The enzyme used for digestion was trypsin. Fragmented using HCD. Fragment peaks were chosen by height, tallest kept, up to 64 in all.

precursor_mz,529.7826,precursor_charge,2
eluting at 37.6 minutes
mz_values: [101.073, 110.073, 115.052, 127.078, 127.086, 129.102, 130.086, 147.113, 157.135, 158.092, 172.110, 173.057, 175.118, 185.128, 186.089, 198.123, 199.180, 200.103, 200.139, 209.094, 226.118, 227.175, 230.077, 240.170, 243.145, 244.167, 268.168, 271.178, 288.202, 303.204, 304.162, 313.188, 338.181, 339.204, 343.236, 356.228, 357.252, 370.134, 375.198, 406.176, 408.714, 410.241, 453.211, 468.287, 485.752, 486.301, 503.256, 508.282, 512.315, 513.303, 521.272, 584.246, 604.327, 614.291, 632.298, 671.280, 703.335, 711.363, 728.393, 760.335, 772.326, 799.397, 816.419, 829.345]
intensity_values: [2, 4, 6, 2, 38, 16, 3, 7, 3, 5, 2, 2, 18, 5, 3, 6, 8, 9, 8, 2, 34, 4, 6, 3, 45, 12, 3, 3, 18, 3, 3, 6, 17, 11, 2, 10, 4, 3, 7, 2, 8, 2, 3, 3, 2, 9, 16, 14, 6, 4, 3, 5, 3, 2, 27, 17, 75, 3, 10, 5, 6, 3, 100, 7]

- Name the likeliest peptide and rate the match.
  (carb)-AKLAEQAER
Reliability: high, 99%

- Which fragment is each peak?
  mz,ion
175.118,y1
304.162,y2
375.198,y3
503.256,y4
632.298,y5
703.335,y6
816.419,y7
408.714,y7++
115.052,b1
243.145,b2
356.228,b3
158.092,y1-NH3
614.291,y5-H2O
799.397,y7-NH3
226.118,b2-NH3
339.204,b3-NH3
410.241,b4-NH3
521.272,p-NH3++
157.135,int LA-CO
185.128,int LA
200.103,int QA

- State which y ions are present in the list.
  y1, y2, y3, y4, y5, y6 and y7.